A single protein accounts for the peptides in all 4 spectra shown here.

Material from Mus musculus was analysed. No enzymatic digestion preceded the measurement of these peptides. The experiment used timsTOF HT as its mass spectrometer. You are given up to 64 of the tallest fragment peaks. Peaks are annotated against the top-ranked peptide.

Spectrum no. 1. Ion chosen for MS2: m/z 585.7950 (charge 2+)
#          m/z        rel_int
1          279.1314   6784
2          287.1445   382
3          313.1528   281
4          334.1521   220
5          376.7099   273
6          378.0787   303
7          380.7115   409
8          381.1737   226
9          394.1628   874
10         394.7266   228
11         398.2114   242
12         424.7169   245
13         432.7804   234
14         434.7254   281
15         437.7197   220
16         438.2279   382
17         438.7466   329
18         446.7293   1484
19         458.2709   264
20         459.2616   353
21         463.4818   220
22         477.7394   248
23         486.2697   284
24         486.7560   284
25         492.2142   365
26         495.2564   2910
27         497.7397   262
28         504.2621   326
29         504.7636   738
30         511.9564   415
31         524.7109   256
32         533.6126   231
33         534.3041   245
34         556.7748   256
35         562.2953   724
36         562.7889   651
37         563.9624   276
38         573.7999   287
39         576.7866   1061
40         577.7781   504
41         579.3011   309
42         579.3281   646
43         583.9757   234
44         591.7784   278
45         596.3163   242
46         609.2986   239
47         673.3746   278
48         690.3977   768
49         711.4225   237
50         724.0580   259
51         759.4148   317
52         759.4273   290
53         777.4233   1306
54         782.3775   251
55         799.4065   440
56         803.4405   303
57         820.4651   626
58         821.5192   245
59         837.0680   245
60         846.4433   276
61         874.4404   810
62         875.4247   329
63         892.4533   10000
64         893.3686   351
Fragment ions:
279.1314	y2+
394.1628	y3+
437.7197	b7-H2O++
446.7293	b7++
495.2564	b8++
534.3041	a4+
562.2953	b4+
576.7866	p-H2O++
609.2986	y5+
673.3746	b5-NH3+
690.3977	b5+
759.4148	b6-H2O+
777.4233	b6+
874.4404	b7-H2O+
875.4247	b7-NH3+
892.4533	b7+
First choice: RLYEKSDPY
Chance of being right: 99%

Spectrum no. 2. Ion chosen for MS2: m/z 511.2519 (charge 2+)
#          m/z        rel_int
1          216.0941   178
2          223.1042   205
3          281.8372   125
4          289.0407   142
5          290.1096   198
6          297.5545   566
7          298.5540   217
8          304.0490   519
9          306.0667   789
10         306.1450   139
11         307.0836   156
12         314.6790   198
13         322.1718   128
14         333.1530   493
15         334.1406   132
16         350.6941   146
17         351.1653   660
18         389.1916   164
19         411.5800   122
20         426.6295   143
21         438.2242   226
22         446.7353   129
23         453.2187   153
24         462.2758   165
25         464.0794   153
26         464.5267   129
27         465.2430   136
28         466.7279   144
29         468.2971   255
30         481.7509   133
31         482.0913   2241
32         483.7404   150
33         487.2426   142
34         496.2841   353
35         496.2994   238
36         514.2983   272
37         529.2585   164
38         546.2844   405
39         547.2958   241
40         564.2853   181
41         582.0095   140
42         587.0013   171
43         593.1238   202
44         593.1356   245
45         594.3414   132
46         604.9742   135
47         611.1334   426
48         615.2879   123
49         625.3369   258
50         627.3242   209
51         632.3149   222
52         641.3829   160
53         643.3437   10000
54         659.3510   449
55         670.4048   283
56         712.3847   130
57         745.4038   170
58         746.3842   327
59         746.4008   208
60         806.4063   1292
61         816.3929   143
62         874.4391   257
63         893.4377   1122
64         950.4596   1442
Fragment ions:
216.0941	b3+
322.1718	y5++
438.2242	y7-H2O++
466.7279	y8-H2O++
529.2585	y4-NH3+
546.2844	y4+
615.2879	b6-NH3+
625.3369	y5-H2O+
632.3149	b6+
643.3437	y5+
745.4038	b7+
806.4063	y6+
874.4391	b8+
893.4377	y7+
950.4596	y8+
First choice: AGSYPRLEE
Chance of being right: 99%

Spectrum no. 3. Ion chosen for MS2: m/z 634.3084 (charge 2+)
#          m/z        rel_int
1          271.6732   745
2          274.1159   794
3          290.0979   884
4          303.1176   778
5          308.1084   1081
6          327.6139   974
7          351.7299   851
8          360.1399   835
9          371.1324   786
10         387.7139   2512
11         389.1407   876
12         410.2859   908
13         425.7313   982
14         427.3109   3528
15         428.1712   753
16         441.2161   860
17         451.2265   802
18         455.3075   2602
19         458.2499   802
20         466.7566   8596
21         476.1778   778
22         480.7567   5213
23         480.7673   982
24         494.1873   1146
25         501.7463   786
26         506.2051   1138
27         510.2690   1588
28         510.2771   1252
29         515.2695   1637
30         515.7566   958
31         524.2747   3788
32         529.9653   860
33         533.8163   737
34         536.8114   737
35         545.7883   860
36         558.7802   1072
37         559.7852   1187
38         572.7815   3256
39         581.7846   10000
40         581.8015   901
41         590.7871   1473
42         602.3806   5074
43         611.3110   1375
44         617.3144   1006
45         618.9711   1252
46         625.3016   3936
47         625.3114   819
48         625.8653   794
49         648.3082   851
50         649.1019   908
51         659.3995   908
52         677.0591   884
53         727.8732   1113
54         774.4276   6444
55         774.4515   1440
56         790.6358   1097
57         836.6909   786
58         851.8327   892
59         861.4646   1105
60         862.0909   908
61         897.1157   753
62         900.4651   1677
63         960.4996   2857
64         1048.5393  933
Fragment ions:
274.1159	internal WS
290.0979	y3-H2O+
308.1084	y3+
387.7139	b7++
427.3109	a4+
455.3075	b4+
476.1778	y4-H2O+
480.7567	b8++
494.1873	y4+
506.2051	internal FGDW
515.2695	b9-H2O++
515.7566	b9-NH3++
524.2747	b9++
572.7815	b10-H2O++
581.7846	b10++
602.3806	b5+
625.3016	p-H2O++
659.3995	b6+
774.4276	b7+
960.4996	b8+
First choice: RKGIFGDWSDS
Chance of being right: 99%

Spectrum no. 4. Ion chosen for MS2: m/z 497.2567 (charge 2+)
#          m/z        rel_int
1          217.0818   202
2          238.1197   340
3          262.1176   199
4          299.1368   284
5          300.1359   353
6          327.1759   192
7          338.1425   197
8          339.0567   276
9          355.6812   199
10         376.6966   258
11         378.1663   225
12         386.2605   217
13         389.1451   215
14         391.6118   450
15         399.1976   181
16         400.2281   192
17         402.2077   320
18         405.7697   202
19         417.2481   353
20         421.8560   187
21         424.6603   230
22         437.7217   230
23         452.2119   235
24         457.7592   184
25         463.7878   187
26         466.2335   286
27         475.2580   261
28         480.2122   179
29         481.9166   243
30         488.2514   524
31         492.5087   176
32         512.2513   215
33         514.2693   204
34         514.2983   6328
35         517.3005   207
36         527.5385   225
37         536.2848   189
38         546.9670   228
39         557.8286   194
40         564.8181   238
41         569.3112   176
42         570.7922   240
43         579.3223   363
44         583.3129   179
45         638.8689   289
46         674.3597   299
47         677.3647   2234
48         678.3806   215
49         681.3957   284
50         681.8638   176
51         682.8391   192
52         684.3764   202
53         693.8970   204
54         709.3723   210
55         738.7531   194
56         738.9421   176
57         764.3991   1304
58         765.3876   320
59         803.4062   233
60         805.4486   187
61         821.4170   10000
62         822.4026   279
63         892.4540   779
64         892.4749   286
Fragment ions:
299.1368	b4-H2O+
402.2077	y7-H2O++
417.2481	y3+
437.7217	y8-H2O++
480.2122	b5+
488.2514	p-H2O++
514.2983	y4+
677.3647	y5+
764.3991	y6+
803.4062	y7-H2O+
821.4170	y7+
892.4540	y8+
First choice: TAGSYPRLE
Chance of being right: 99%

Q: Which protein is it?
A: Syncollin (Sycn, Q8VCK7).

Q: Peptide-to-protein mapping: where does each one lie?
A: RLYEKSDPY (40-48), TAGSYPRLE (104-112), AGSYPRLEE (105-113), RKGIFGDWSDS (115-125).

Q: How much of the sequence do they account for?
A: The sequence coverage is 30 of 134 residues, equal to 22%.